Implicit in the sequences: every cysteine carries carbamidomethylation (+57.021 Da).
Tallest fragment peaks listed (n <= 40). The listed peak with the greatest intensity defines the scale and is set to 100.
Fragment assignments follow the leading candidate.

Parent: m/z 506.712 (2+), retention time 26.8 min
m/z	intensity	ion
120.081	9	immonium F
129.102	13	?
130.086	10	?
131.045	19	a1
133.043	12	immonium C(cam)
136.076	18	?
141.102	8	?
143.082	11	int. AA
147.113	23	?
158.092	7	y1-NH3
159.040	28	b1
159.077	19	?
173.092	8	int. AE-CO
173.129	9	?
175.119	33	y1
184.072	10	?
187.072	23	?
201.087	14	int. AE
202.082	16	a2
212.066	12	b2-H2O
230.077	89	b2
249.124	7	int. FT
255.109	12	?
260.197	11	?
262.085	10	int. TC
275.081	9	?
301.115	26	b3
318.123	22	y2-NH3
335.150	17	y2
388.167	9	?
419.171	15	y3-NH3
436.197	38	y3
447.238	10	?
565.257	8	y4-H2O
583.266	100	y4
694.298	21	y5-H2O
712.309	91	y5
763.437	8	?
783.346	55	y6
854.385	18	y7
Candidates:
- [Carbamyl]-DAAEFTCR, secure
Calculated monoisotopic mass: 1011.4080 Da; Share of listed intensity explained: 78%; Organism: Homo sapiens; Precursor neutral mass: 1011.409 Da; Stretches of unproven order: none

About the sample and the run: Sample from Homo sapiens. The sample: clinical group: histologically normal; time: adult; material: monocytes; extract: basic reversed-phase peptide fractionation; method: basic reversed-phase fractionation, LTQ Orbitrap Elite; fraction: 09. Cleaved with trypsin. Spectra were acquired by HCD fragmentation.